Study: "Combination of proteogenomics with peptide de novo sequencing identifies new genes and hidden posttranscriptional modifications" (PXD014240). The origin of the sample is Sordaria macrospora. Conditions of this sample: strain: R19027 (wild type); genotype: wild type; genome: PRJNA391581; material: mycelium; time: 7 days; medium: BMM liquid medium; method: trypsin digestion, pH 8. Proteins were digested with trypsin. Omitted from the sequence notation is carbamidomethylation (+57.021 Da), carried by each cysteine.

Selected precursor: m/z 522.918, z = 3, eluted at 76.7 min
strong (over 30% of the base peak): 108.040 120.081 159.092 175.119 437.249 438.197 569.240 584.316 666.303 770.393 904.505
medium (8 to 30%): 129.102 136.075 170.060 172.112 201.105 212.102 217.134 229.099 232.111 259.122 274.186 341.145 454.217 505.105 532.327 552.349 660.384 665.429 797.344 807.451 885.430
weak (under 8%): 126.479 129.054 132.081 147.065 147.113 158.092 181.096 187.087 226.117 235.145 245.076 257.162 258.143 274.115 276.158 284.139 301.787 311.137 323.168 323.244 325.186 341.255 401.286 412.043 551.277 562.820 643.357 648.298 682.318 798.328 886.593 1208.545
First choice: MPPQDIDWFYVR
Posterior probability: 0.99
Could also be: n/a
Modifications: none
Formula: C74H103N17O19S
Monoisotopic mass: 1565.7337 Da
Cleavages seen: 9 of 11
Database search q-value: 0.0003
Source protein: 40S ribosomal protein S19 (SMACR_02105, A0A8S8ZGC6)
Location: 46-57
Protein's organism: Sordaria macrospora
Residues whose order the peaks leave open: M1-P2, P3-Q4
Peak labels:
175.119	y1 +R
274.186	y2 +V
437.249	y3 +Y
584.316	y4 +F
770.393	y5 +W
885.430	y6 +D
229.099	b2 +MP
454.217	b4 +PQ
569.240	b5 +D
682.318	b6 +I
797.344	b7 +D
158.092	y1-NH3
257.162	y2-NH3
201.105	a2
226.117	int PQ
311.137	int FY
323.168	int PPQ
341.145	int PQD
438.197	int PPQD
551.277	int PPQDI
666.303	int PPQDID
120.081	immonium F
136.075	immonium Y
159.092	immonium W